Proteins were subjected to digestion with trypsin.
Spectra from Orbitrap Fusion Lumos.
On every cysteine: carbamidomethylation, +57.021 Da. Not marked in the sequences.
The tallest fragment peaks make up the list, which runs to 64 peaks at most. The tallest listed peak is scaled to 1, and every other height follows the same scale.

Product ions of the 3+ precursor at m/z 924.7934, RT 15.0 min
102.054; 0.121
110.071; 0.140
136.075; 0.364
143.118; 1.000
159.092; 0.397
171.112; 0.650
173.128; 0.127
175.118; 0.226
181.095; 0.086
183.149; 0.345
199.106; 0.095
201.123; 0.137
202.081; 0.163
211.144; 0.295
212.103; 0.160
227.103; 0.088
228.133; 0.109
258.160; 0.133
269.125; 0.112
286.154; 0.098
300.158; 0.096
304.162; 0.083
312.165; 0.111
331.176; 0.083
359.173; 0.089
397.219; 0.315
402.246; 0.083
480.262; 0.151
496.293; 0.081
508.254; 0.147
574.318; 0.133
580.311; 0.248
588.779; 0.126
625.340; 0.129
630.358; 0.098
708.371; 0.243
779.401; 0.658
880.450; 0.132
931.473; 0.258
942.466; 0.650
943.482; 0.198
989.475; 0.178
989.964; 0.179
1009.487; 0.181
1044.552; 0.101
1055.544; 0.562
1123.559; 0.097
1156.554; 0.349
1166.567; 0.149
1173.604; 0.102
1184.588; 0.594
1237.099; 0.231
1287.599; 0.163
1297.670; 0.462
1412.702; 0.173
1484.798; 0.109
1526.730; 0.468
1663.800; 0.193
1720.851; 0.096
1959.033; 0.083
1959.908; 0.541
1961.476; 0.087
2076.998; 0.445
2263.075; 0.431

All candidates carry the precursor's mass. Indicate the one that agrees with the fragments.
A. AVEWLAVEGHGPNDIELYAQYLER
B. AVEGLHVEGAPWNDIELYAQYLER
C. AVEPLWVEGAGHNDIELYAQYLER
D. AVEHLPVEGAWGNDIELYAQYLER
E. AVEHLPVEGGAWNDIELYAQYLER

Candidate C. Matching b and y ions: 14 for A, 14 for B, 19 for C, 14 for D and 14 for E.

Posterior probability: 99%
Peaks accounted for: imm E at 102.054, imm H at 110.071, imm Y at 136.075, a2 at 143.118, imm W at 159.092, b2 at 171.112, y1 at 175.118, int. PL-28 at 183.149, int. EP-28 at 199.106, int. PL at 211.144, int. EP at 227.103, y2-18 at 286.154, b3 at 300.158, y2 at 304.162, int. PLW at 397.219, int. PLWV at 496.293, y4 at 580.311, y5 at 708.371, y6 at 779.401, y7 at 942.466, y17^2+ at 989.475, y8 at 1055.544, y9-18 at 1166.567, y9 at 1184.588, y21^2+ at 1237.099, y10 at 1297.670, y11 at 1412.702, y12 at 1526.730, y13 at 1663.800, y14 at 1720.851, y17-18 at 1959.908, y18 at 2076.998, y19 at 2263.075